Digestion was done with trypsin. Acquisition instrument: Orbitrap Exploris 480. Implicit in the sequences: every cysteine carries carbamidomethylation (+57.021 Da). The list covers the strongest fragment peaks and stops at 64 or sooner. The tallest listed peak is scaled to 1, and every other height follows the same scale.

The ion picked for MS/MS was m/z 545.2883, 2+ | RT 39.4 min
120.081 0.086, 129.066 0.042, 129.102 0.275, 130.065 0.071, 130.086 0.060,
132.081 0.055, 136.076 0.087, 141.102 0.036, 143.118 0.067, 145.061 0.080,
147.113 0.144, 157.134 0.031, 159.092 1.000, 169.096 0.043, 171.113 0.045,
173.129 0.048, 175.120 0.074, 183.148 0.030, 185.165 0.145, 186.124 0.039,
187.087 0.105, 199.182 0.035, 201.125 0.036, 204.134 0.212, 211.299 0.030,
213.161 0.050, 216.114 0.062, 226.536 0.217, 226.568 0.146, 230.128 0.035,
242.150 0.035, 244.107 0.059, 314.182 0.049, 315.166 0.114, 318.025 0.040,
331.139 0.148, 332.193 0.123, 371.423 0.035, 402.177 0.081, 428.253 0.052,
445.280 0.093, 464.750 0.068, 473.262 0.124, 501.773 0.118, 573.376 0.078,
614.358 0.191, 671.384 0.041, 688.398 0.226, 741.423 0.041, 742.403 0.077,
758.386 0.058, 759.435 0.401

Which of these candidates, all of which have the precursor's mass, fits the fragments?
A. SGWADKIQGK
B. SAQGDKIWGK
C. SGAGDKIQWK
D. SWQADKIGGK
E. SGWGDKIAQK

The answer is A.

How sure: confident, 99%
Assignments: y1-H2O (129.102), y1-NH3 (130.086), b2 (145.061), y1 (147.113), immonium W (159.092), y2-H2O (186.124), y2 (204.134), int(GW-CO) (216.114), int(IQ) (242.150), int(GW) (244.107), y3-H2O (314.182), y3-NH3 (315.166), b3 (331.139), y3 (332.193), b4 (402.177), y4-NH3 (428.253), y4 (445.280), y8-NH3^2+ (464.750), y8^2+ (473.262), y9^2+ (501.773), y5 (573.376), y6 (688.398), y7-H2O (741.423), y7-NH3 (742.403), b7 (758.386), y7 (759.435)